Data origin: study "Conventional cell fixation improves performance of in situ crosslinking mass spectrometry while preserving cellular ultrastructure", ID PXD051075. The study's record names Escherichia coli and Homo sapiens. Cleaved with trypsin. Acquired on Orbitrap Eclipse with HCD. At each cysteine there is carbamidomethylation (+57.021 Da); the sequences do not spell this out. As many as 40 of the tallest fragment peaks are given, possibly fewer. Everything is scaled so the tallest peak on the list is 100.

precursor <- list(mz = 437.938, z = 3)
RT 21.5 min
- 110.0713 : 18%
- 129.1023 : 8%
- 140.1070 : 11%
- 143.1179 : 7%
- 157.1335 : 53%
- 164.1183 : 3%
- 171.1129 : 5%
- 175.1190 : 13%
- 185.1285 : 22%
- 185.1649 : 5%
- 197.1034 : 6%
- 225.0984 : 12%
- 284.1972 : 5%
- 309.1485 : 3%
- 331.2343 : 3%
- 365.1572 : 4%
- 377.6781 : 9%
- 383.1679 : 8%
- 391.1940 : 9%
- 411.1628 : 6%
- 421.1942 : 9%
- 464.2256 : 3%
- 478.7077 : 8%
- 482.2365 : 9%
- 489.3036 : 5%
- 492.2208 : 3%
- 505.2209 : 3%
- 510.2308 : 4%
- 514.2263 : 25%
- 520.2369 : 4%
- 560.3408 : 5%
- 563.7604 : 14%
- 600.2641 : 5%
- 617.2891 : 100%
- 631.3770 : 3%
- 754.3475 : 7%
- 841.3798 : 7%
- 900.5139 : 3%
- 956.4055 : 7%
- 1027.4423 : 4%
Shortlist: {"VK[Propionyl]KPATAAGTK[Propionyl]K": "35%"}
Neutral mass: 1310.792 Da
Peak labels:
- 110.0713 : 18% = ?
- 129.1023 : 8% = y_1-18
- 140.1070 : 11% = ?
- 143.1179 : 7% = ?
- 157.1335 : 53% = ?
- 164.1183 : 3% = ?
- 171.1129 : 5% = ?
- 175.1190 : 13% = ?
- 185.1285 : 22% = ?
- 185.1649 : 5% = ?
- 197.1034 : 6% = ?
- 225.0984 : 12% = ?
- 284.1972 : 5% = b_2
- 309.1485 : 3% = ?
- 331.2343 : 3% = y_2
- 365.1572 : 4% = ?
- 377.6781 : 9% = ?
- 383.1679 : 8% = ?
- 391.1940 : 9% = ?
- 411.1628 : 6% = ?
- 421.1942 : 9% = ?
- 464.2256 : 3% = ?
- 478.7077 : 8% = ?
- 482.2365 : 9% = ?
- 489.3036 : 5% = y_4
- 492.2208 : 3% = ?
- 505.2209 : 3% = ?
- 510.2308 : 4% = ?
- 514.2263 : 25% = ?
- 520.2369 : 4% = ?
- 560.3408 : 5% = y_5
- 563.7604 : 14% = ?
- 600.2641 : 5% = ?
- 617.2891 : 100% = ?
- 631.3770 : 3% = y_6
- 754.3475 : 7% = ?
- 841.3798 : 7% = ?
- 900.5139 : 3% = y_9
- 956.4055 : 7% = ?
- 1027.4423 : 4% = ?